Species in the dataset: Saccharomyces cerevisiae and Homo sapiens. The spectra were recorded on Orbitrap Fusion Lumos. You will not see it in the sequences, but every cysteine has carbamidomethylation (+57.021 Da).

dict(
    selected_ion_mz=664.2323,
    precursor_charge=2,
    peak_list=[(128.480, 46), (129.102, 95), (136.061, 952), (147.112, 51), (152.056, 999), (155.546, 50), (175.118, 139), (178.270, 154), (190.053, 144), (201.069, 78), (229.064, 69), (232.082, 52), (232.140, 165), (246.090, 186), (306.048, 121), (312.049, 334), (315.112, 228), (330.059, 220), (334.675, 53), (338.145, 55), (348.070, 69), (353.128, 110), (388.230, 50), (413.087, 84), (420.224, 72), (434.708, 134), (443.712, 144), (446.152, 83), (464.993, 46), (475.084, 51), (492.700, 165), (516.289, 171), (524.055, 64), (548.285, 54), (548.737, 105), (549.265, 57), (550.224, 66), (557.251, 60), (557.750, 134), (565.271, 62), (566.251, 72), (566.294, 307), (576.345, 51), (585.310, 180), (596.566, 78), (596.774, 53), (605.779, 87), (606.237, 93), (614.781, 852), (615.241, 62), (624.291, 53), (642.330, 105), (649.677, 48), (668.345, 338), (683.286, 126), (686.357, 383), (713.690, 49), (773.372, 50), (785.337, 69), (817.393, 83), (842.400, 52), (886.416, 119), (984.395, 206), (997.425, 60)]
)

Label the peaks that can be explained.
175.118 y1, 388.230 y3, 516.289 y5, 683.286 y6, 246.090 b2, 413.087 b3, 585.310 y6-H3PO4, 686.357 y7-H3PO4, 817.393 y8-H3PO4, 984.395 y9-H3PO4, 492.700 y9-H3PO4++, 229.064 b2-NH3, 315.112 b3-H3PO4, 446.152 b4-H3PO4, 615.241 parent-H3PO4++

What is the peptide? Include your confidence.
MNS[Phospho]MTS[Phospho]GANVR
Confidence in the match: 99%
Runners-up: n/a

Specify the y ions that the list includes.
y1, y3, y5 and y6.